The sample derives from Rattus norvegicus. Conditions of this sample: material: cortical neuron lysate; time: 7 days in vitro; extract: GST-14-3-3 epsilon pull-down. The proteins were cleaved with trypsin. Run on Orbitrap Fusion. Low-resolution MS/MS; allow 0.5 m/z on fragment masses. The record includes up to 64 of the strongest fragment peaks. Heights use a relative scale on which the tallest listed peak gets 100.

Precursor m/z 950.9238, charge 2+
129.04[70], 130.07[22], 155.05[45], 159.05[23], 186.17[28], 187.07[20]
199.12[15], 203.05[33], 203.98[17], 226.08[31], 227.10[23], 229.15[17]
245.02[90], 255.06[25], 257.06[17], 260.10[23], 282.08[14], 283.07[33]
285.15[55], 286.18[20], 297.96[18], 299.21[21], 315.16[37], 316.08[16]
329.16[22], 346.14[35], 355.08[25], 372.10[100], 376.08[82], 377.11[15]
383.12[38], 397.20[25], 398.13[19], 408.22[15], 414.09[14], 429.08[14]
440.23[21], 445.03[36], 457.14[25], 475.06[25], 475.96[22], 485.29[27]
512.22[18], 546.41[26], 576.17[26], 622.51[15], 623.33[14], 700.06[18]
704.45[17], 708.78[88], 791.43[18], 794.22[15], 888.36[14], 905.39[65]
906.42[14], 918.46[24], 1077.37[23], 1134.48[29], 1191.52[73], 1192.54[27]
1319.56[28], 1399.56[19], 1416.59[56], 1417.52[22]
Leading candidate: DAQGLPGAGGGDNSGTAENGR (prob. 99%)
Mods: none
Chemical formula: C73H117N27O33
Monoisotopic mass: 1899.8307 Da
Explained intensity: 43%
Fragment assignments:
129.04[70] = ?, 130.07[22] = ?, 155.05[45] = ?, 159.05[23] = a2, 186.17[28] = ?, 187.07[20] = b2
199.12[15] = ?, 203.05[33] = ?, 203.98[17] = ?, 226.08[31] = ?, 227.10[23] = ?, 229.15[17] = ?
245.02[90] = ?, 255.06[25] = ?, 257.06[17] = ?, 260.10[23] = ?, 282.08[14] = ?, 283.07[33] = ?
285.15[55] = ?, 286.18[20] = ?, 297.96[18] = ?, 299.21[21] = ?, 315.16[37] = b3, 316.08[16] = ?
329.16[22] = y3-NH3, 346.14[35] = y3, 355.08[25] = b4-NH3, 372.10[100] = b4, 376.08[82] = ?, 377.11[15] = ?
383.12[38] = ?, 397.20[25] = ?, 398.13[19] = ?, 408.22[15] = ?, 414.09[14] = ?, 429.08[14] = ?
440.23[21] = ?, 445.03[36] = ?, 457.14[25] = y4-H2O or a5, 475.06[25] = ?, 475.96[22] = ?, 485.29[27] = b5
512.22[18] = ?, 546.41[26] = y5, 576.17[26] = ?, 622.51[15] = ?, 623.33[14] = ?, 700.06[18] = ?
704.45[17] = y7, 708.78[88] = y16²⁺, 791.43[18] = y8, 794.22[15] = ?, 888.36[14] = y9-NH3, 905.39[65] = y9
906.42[14] = y9 iso1, 918.46[24] = ?, 1077.37[23] = y11, 1134.48[29] = y12, 1191.52[73] = y13, 1192.54[27] = y13 iso1
1319.56[28] = y15, 1399.56[19] = y16-NH3, 1416.59[56] = y16, 1417.52[22] = y16 iso1